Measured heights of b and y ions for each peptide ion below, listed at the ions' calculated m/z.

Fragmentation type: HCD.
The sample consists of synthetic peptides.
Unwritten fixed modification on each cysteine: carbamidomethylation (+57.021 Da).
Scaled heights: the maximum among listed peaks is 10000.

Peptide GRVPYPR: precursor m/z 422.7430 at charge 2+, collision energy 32
-----
175.119 = 2200 (y_1)
214.130 = 2600 (b_2)
266.648 = 1600 (y_4^2)
272.172 = 1200 (y_2)
313.198 = 1801 (b_3)
394.232 = 500 (y_6^2)
435.235 = 800 (y_3)
532.288 = 10000 (y_4)
573.314 = 5000 (b_5)
631.356 = 4099 (y_5)
670.367 = 800 (b_6)
-----

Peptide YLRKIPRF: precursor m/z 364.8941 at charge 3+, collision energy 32
-----
166.086 = 900 (y_1)
210.124 = 600 (y_3^2)
277.155 = 300 (b_2)
322.187 = 700 (y_2)
337.721 = 1300 (b_5^2)
408.764 = 1200 (y_6^2)
419.240 = 10000 (y_3)
433.256 = 700 (b_3)
465.306 = 6401 (y_7^2)
532.324 = 700 (y_4)
561.351 = 3501 (b_4)
660.419 = 900 (y_5)
-----

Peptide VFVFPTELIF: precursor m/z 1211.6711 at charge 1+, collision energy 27
-----
247.144 = 5698 (b_2)
346.213 = 8701 (b_3)
493.281 = 1801 (b_4)
590.334 = 600 (b_5)
719.397 = 10000 (y_6)
820.424 = 3201 (b_7)
866.466 = 5601 (y_7)
933.508 = 5498 (b_8)
1046.592 = 2400 (b_9)
-----

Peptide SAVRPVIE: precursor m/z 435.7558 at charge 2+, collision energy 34
-----
148.060 = 5000 (y_1)
159.076 = 1400 (b_2)
207.627 = 300 (b_4^2)
256.153 = 1200 (b_5^2)
258.145 = 300 (b_3)
261.145 = 1200 (y_2)
305.687 = 200 (b_6^2)
414.246 = 2600 (b_4)
457.266 = 400 (y_4)
511.299 = 600 (b_5)
610.367 = 10000 (b_6)
613.367 = 1300 (y_5)
712.435 = 3799 (y_6)
723.451 = 2000 (b_7)
783.472 = 500 (y_7)
-----

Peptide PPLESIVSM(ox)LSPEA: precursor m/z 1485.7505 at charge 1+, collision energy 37
-----
195.113 = 1300 (b_2)
308.197 = 4199 (b_3)
316.150 = 1600 (y_3)
437.239 = 9199 (b_4)
524.271 = 10000 (b_5)
637.356 = 4900 (b_6)
736.424 = 3401 (b_7)
823.456 = 2000 (b_8)
-----

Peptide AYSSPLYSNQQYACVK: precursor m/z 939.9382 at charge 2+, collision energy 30
-----
147.113 = 1500 (y_1)
235.108 = 6401 (b_2)
246.181 = 1801 (y_2)
322.140 = 1801 (b_3)
406.212 = 4299 (y_3)
409.172 = 300 (b_4)
477.249 = 5298 (y_4)
619.309 = 400 (b_6)
640.312 = 3601 (y_5)
735.856 = 4099 (y_12^2)
768.371 = 2500 (y_6)
782.372 = 200 (b_7)
896.429 = 1100 (y_7)
1010.472 = 2900 (y_8)
1097.504 = 10000 (y_9)
1260.568 = 7002 (y_10)
1373.652 = 1500 (y_11)
1470.705 = 4700 (y_12)
-----

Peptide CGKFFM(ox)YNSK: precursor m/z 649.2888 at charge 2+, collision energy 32
-----
147.113 = 10000 (y_1)
218.059 = 6099 (b_2)
234.145 = 9702 (y_2)
346.154 = 5098 (b_3)
348.188 = 3999 (y_3)
493.223 = 5698 (b_4)
511.251 = 5801 (y_4)
540.763 = 2000 (y_8^2)
640.291 = 9399 (b_5)
658.286 = 3201 (y_5)
805.355 = 7100 (y_6)
952.423 = 8701 (y_7)
1064.433 = 2000 (b_8)
1080.518 = 2200 (y_8)
-----

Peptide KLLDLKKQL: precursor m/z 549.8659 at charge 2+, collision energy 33
-----
132.102 = 4193 (y_1)
242.186 = 5161 (b_2)
260.160 = 2904 (y_2)
388.255 = 5161 (y_3)
470.297 = 2581 (b_4)
484.319 = 5484 (b_8^2)
516.350 = 2581 (y_4)
629.434 = 2258 (y_5)
711.476 = 4193 (b_6)
744.461 = 4839 (y_6)
839.571 = 4516 (b_7)
857.545 = 10000 (y_7)
970.630 = 4516 (y_8)
-----